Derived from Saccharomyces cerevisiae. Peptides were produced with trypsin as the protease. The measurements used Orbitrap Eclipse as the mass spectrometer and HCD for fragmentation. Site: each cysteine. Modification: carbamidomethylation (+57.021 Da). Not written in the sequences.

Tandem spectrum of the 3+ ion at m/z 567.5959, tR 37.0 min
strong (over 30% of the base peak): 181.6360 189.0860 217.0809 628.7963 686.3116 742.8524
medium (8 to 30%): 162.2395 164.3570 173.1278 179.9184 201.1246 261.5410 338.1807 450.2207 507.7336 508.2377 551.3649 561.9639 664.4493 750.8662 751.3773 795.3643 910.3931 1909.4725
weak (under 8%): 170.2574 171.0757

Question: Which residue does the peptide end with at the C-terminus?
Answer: R (arginine).

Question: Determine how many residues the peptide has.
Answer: It contains 13 residues.

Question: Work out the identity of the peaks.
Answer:
742.8524 y11++
686.3116 y10++
217.0809 b2
628.7963 y9++
189.0860 a2
338.1807 y2
508.2377 y7++ 13C
507.7336 y7++
450.2207 y6++

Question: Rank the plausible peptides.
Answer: SELDELDREEFYR (99%)

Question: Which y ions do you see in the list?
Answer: y2, y6, y7, y9, y10 and y11.